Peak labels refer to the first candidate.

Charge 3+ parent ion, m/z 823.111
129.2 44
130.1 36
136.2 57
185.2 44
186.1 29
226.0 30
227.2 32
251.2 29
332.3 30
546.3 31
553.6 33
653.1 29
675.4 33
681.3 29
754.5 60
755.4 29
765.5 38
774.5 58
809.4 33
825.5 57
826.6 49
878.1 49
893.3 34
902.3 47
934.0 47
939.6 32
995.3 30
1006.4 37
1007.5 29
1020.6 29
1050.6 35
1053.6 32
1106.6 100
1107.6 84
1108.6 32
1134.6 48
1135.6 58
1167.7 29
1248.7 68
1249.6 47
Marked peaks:
ion	m/z
a2	185.2
y3	332.3
y5	546.3
y6	675.4
b12²⁺	681.3
y7	774.5
b8	893.3
y8	902.3
b9 or y18²⁺	1006.4
y10	1106.6
y10+i	1107.6
b10	1134.6
b11	1248.7
b11+i	1249.6
Interpretation: VLDELHGELQNIGFQVETIGKK [good, 90%]
PTMs: none
Calculated monoisotopic mass: 2466.3118 Da
Explained intensity: 41%
Bonds covered: 9 of 21
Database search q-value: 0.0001
Measured neutral mass: 2466.311 Da
Stretches of unproven order: V1-E8, L9-Q10, G13-F14, T18-I19, G20-K22

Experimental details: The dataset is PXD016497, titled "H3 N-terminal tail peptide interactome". Taxonomy: Xenopus laevis. The sample: material: egg extract; extract: biotinylated H3.3 N-terminal tail peptide pull-down, streptavidin beads. The protein sample was treated with trypsin for digestion. Run on Orbitrap Fusion, fragmented with HCD. Fragment masses are of low resolution, good to about 0.5 m/z.